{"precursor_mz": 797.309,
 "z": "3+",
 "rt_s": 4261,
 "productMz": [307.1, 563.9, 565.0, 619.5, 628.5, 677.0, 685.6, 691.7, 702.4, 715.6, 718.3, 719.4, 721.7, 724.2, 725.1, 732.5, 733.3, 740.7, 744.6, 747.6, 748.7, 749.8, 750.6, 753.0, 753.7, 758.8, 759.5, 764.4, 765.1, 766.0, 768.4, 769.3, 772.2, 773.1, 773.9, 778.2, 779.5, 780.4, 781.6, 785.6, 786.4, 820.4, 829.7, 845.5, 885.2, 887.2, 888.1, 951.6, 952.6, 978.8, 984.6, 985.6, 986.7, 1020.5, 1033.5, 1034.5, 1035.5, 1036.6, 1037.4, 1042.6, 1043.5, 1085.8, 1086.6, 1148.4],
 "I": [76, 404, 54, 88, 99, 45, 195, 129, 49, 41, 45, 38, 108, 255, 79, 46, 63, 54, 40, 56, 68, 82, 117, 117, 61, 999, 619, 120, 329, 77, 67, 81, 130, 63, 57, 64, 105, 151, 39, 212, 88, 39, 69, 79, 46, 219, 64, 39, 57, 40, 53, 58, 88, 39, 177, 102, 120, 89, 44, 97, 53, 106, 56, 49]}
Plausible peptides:
* GYTS[Phospho]EDDTWEPEVHLEDC[Carbamidomethyl]K - 0.75
* GYT[Phospho]SEDDTWEPEVHLEDC[Carbamidomethyl]K - 0.20
Same sequence; the site is what is uncertain.
Source protein: M-phase phosphoprotein 8 (Mphosph8, Q3TYA6) | Residues: 82-100 | Neutral mass: 2388.905 Da
Peak assignments (first sequence): 307.1 y2, 563.9 y9²⁺, 619.5 y10-H2O²⁺, 628.5 y10²⁺, 721.7 y11²⁺, 724.2 y17³⁺, 733.3 b6, 765.1 precursor-H3PO4³⁺, 772.2 y12²⁺, 786.4 b13-H2O²⁺, 887.2 y14²⁺, 951.6 y15²⁺, 1033.5 b17-H2O²⁺, 1042.6 b17²⁺, 1085.8 y17²⁺

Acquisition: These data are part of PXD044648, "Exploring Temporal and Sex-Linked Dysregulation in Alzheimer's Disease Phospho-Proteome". Derived from Mus musculus. Conditions of this sample: material: hippocampus; time: 9 months of age; extract: TiO2-enriched phosphopeptides. The peptides come from proteins digested with trypsin. Tandem mass spectra were obtained on LTQ Orbitrap Elite by means of CID fragmentation. Expect fragment mass errors of up to 0.5 m/z.